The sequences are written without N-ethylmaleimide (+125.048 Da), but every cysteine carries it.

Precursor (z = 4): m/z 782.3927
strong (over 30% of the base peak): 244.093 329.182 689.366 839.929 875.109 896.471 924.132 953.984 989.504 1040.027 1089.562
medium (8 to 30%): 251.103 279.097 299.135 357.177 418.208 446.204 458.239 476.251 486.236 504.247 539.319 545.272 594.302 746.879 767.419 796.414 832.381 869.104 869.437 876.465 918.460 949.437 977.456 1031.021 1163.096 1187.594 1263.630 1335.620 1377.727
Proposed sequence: GEGLFPSNFVTADLSVDPERLDINQQHK
How sure: 99%
Mods: none
Calculated mass: 3125.5418 Da
Matched intensity: 83%
Protein: Jak pathway signal transduction adaptor molecule (Stam, Q9XTL2)
Protein positions: 277-304
Stretches of unproven order: G1-G3, S7-N8, P18-D22, I23-K28
Labelled peaks: y18++ at 1040.027, y11++ at 689.366, y14++ at 839.929, y23+++ at 875.109, y16++ at 953.984, y24+++ at 924.132, a4 at 329.182, b3 at 244.093, y17++ at 989.504, y19++ at 1089.562, y15++ at 896.471, a5 at 476.251, y12++ at 746.879, b4 at 357.177, y13++ at 796.414, int FPSN at 446.204, int PSNFV at 545.272, y20++ at 1163.096, b13 at 1335.620, b5 at 504.247, b5-H2O at 486.236, y22++ at 1263.630, y18-H2O++ at 1031.021, int PSN at 299.135, b9 at 949.437, y6 at 767.419, y11 at 1377.727

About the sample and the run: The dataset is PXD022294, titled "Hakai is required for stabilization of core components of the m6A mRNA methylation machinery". The material is from Drosophila melanogaster. The sample: strain: S2R+; material: cells; genotype: control knockdown (lacZ dsRNA). Digested with trypsin. MS2 spectra: HCD, acquired on Q Exactive Plus.